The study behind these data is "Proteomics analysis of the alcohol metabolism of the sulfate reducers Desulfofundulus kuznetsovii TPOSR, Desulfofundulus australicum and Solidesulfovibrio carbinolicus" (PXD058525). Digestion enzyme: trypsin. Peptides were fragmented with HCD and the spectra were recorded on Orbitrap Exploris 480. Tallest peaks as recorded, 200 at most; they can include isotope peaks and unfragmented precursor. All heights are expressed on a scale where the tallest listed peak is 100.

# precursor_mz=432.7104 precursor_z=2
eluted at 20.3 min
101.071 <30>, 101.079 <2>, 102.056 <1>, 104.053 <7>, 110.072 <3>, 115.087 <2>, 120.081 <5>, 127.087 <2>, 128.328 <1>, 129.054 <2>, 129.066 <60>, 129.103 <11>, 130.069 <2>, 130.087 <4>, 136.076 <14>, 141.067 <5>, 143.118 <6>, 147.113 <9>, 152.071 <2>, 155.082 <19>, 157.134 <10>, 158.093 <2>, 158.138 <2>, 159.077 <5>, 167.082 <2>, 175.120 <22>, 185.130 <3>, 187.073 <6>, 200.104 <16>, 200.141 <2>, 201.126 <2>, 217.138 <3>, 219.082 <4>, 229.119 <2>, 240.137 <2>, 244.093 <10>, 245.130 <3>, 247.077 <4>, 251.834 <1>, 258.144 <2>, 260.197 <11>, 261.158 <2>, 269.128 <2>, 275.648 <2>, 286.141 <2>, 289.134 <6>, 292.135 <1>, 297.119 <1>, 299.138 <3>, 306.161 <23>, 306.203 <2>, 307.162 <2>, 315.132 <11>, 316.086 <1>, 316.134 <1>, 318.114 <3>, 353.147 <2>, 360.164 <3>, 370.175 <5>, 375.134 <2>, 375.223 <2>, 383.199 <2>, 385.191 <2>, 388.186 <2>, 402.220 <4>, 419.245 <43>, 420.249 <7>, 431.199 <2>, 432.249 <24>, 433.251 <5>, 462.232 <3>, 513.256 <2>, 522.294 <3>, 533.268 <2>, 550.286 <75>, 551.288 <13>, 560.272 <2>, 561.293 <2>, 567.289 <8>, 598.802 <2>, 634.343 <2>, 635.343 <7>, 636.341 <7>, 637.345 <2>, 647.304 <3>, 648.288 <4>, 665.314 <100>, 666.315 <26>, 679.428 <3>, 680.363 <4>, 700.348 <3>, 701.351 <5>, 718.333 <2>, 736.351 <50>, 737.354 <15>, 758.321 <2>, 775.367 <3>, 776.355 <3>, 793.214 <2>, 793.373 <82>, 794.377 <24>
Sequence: AGADMLMR
Conf.: 0.99
Mods: none | Calculated monoisotopic mass: 863.3993 Da | Bond coverage: 7 of 7 | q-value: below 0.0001 | Source protein: dTDP-glucose 4,6-dehydratase (rfbB, A0A4P6HLP5) | Location: 158-165 | Precursor neutral mass: 863.406 Da | Stretches of unproven order: none
Fragment assignments: 175.120 = y(1), 306.161 = y(2), 419.245 = y(3), 550.286 = y(4), 275.648 = y(4)(2+), 665.314 = y(5), 736.351 = y(6), 793.373 = y(7), 129.066 = b(2), 200.104 = b(3), 315.132 = b(4), 158.093 = y(1)-NH3, 289.134 = y(2)-NH3, 402.220 = y(3)-NH3, 647.304 = y(5)-H2O, 648.288 = y(5)-NH3, 360.164 = y(6)-NH3(2+), 775.367 = y(7)-H2O, 388.186 = y(7)-H2O(2+), 297.119 = b(4)-H2O, 101.071 = a(2), 159.077 = AD-CO internal, 187.073 = AD internal, 219.082 = DM-CO internal, 244.093 = GAD internal, 247.077 = DM internal, 318.114 = ADM internal, 375.134 = GADM internal, 431.199 = ADML internal, 104.053 = imm M, 130.069 = b(2) isotope, 307.162 = y(2) isotope, 316.134 = b(4) isotope, 420.249 = y(3) isotope, 551.288 = y(4) isotope, 666.315 = y(5) isotope, 737.354 = y(6) isotope, 794.377 = y(7) isotope